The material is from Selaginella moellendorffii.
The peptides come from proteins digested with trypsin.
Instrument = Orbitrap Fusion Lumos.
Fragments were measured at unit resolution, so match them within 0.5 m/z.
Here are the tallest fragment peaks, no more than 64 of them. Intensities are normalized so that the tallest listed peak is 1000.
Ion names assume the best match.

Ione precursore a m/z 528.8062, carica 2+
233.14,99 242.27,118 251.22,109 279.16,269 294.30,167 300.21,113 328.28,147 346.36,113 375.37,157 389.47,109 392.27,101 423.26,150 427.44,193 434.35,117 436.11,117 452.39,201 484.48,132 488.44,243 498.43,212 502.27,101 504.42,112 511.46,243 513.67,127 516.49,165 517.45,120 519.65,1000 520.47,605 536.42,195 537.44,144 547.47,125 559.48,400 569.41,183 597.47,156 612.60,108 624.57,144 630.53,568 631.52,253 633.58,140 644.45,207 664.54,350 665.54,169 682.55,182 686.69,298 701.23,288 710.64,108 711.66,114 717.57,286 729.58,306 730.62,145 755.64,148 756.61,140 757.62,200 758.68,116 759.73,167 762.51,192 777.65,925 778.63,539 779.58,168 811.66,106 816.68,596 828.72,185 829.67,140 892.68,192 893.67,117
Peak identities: {"parent-H2O^2+": 519.65, "y6": 630.53, "y5": 559.48, "b7-H2O": 664.54, "y7": 729.58, "y6 M+1": 631.52, "y4": 488.44, "b5": 498.43, "b4": 427.44, "y8": 828.72, "b6": 569.41, "b7": 682.55, "b7-H2O M+1": 665.54, "y3": 375.37, "b3": 328.28, "y7 M+1": 730.62, "b8": 811.66}
Suggested sequence: IDVVAAIEAR, 99%
Modifications: none | Formula: C46H81N13O15 | Theoretical neutral mass: 1055.5975 Da | Neutral mass: 1055.598 Da